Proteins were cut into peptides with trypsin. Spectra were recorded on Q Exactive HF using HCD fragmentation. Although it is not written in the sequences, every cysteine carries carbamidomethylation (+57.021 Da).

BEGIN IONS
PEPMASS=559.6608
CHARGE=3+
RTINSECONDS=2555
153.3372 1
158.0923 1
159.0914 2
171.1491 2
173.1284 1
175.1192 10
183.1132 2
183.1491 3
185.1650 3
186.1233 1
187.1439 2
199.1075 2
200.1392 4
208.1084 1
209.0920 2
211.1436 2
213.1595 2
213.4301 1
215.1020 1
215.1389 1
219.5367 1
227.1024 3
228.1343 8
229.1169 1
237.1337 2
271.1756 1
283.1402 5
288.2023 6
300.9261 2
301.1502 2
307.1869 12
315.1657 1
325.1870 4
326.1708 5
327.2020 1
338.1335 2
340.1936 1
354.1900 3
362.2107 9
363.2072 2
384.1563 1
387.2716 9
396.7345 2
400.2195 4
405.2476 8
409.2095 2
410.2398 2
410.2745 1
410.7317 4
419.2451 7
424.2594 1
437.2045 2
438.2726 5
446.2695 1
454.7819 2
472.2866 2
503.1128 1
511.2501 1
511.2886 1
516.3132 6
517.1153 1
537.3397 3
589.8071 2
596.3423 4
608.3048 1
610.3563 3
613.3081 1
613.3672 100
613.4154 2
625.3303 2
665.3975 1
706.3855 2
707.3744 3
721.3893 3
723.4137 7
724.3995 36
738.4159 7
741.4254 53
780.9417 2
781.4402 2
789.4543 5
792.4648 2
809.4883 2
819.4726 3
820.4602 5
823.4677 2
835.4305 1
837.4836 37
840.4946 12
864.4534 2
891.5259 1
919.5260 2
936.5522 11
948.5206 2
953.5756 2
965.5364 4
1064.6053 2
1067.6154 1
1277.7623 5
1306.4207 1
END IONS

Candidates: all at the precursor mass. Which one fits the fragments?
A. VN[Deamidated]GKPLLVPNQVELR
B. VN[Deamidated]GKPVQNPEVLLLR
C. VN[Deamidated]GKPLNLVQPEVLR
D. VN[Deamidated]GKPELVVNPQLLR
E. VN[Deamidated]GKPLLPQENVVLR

Answer: C
Matched b and y ions per candidate: 9 for A, 9 for B, 20 for C, 6 for D and 9 for E.

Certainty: 99%
Peak identities:
158.0923  y1-NH3
175.1192  y1
183.1491  PL-CO internal
185.1650  LV-CO internal
186.1233  GK internal
199.1075  PE-CO internal
200.1392  LN-CO internal
209.0920  PE-H2O internal
211.1436  PL internal
213.1595  LV internal
215.1020  b2
227.1024  PE internal
228.1343  LN internal
229.1169  EV internal
271.1756  y2-NH3
288.2023  y2
301.1502  N[Deamidated]GK internal
307.1869  y5 2+
325.1870  PLN internal
326.1708  PEV internal
327.2020  NLV internal
354.1900  b7-NH3 2+
362.2107  y6-H2O 2+
387.2716  y3
400.2195  b4
410.2398  b8-H2O 2+
410.7317  b8-NH3 2+
419.2451  b8 2+
438.2726  PLNL internal
516.3132  y4
537.3397  PLNLV internal
596.3423  y5-NH3
610.3563  b6
613.3672  y5
665.3975  PLNLVQ internal
706.3855  b7-H2O
707.3744  b7-NH3
723.4137  y6-H2O
724.3995  b7
741.4254  y6
780.9417  y14-NH3 2+
781.4402  y14-NH3 2+ M+1
789.4543  y14 2+
809.4883  a8
819.4726  b8-H2O
820.4602  b8-NH3
823.4677  y7-NH3
837.4836  b8
840.4946  y7
919.5260  b9-NH3
936.5522  b9
953.5756  y8
1064.6053  b10
1067.6154  y9
1277.7623  y11